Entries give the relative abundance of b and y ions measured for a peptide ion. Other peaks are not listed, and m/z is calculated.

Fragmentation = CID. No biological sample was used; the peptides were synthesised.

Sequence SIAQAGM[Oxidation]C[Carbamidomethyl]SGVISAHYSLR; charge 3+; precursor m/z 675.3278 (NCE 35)
201.123 4 b2
272.160 5 b3
288.203 1 y2
338.182 1 y5++
375.235 1 y3
400.219 4 b4
417.217 2 y7++
471.256 9 b5
473.759 3 y8++
523.293 1 y9++
528.278 2 b6
538.298 2 y4
551.804 3 y10++
595.320 4 y11++
675.313 1 b7
675.335 1 y12++
675.357 1 y5
746.394 3 y6
748.853 11 y13++
777.364 97 y14++
812.882 100 y15++
825.374 1 b16++
833.426 5 y7
835.344 1 b8
868.890 13 b17++
876.911 28 y16++
912.430 56 y17++
922.376 1 b9
925.432 1 b18++
946.510 3 y8
979.397 1 b10
1045.579 1 y9
1078.466 1 b11
1102.600 1 y10
1189.632 1 y11
1191.550 1 b12
1278.582 1 b13
1349.619 1 b14
1349.663 1 y12
1496.698 1 y13
1553.720 1 y14
1649.741 1 b16

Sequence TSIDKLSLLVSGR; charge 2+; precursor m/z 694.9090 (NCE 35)
232.140 3 y2
302.171 5 b3
319.172 15 y3
366.224 1 y7++
373.208 2 b7++
417.198 17 b4
418.241 23 y4
486.814 23 y9++
531.325 31 y5
535.826 5 b10++
544.327 11 y10++
545.293 15 b5
579.342 4 b11++
600.869 15 y11++
607.853 5 b12++
644.385 37 y12++
644.409 37 y6
658.377 47 b6
731.441 100 y7
745.409 11 b7
844.525 82 y8
858.493 9 b8
971.577 11 b9
972.620 24 y9
1070.646 9 b10
1087.647 18 y10
1157.678 4 b11
1200.731 3 y11
1214.699 2 b12

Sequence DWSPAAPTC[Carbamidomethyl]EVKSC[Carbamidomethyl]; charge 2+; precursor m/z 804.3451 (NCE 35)
266.081 2 y2
302.114 3 b2
389.146 3 b3
394.175 8 y3
442.186 1 y7++
486.198 1 b4
490.712 1 y8++
493.244 2 y4
526.231 3 y9++
557.235 3 b5
561.750 1 y10++
610.276 33 y11++
622.286 2 y5
628.273 17 b6
653.792 30 y12++
671.808 1 b12++
715.324 100 b13++
725.325 1 b7
746.832 31 y13++
782.317 6 y6
826.373 2 b8
883.365 1 y7
980.418 41 y8
986.404 1 b9
1051.455 11 y9
1115.446 1 b10
1122.492 1 y10
1214.515 8 b11
1219.545 15 y11
1306.577 5 y12
1342.610 4 b12
1429.642 3 b13

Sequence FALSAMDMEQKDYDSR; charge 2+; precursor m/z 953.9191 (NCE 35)
332.197 2 b3
377.178 12 y3
419.229 9 b4
490.266 13 b5
540.241 55 y4
586.256 8 y9++
621.307 5 b6
655.268 58 y5
684.302 2 b12++
709.290 19 y11++
736.333 27 b7
744.808 14 y12++
783.363 33 y6
788.324 67 y13++
823.347 5 b14++
844.866 82 y14++
867.374 9 b8
880.385 22 y15++
911.422 52 y7
996.417 10 b9
1040.464 40 y8
1124.475 11 b10
1171.505 100 y9
1252.570 8 b11
1286.532 80 y10
1367.597 65 b12
1417.572 53 y11
1488.609 20 y12
1530.660 8 b13
1575.641 17 y13
1645.687 98 b14
1688.725 2 y14
1732.719 5 b15

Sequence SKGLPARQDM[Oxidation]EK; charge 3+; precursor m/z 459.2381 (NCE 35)
147.113 2 y1
216.134 9 b2
273.156 1 b3
276.155 1 y2
386.240 5 b4
419.748 1 b8++
423.191 9 y3
477.262 7 b9++
483.293 1 b5
495.737 20 y8++
538.218 1 y4
550.779 2 b10++
552.279 4 y9++
580.790 100 y10++
615.301 8 b11++
644.838 1 y11++
666.276 1 y5
990.467 1 y8

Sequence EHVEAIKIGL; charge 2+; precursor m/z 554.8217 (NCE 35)
189.123 8 y2
267.109 48 b2
272.197 1 y5++
302.207 15 y3
307.715 1 y6++
340.174 1 b6++
366.177 52 b3
372.237 1 y7++
404.222 1 b7++
421.771 2 y8++
430.302 100 y4
460.764 14 b8++
489.274 33 b9++
490.300 26 y9++
495.220 15 b4
543.386 39 y5
566.257 10 b5
614.424 35 y6
679.341 39 b6
743.466 79 y7
807.436 13 b7
842.535 92 y8
920.520 5 b8
977.541 4 b9
979.594 1 y9

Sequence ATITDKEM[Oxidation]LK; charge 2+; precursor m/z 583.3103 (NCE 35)
173.092 4 b2
260.197 6 y2
286.176 2 b3
332.689 3 y5++
380.198 1 b7++
387.224 11 b4
390.202 4 y6++
407.232 15 y3
440.726 46 y7++
453.715 2 b8++
497.268 100 y8++
502.251 15 b5
510.258 3 b9++
536.275 25 y4
547.792 37 y9++
630.346 3 b6
664.370 54 y5
759.388 13 b7
779.397 45 y6
880.444 86 y7
906.424 8 b8
993.529 20 y8
1019.508 15 b9
1094.576 1 y9

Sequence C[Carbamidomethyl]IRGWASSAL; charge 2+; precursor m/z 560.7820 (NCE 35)
203.139 12 y2
274.122 2 b2
290.171 5 y3
337.166 1 b5++
372.684 2 b6++
377.203 11 y4
416.200 5 b7++
430.223 12 b3
448.240 7 y5
459.716 17 b8++
480.767 2 y9++
487.245 29 b4
495.235 100 b9++
634.320 1 y6
673.324 16 b5
691.341 2 y7
744.361 33 b6
831.393 23 b7
847.442 6 y8
918.425 25 b8
960.526 1 y9
989.462 15 b9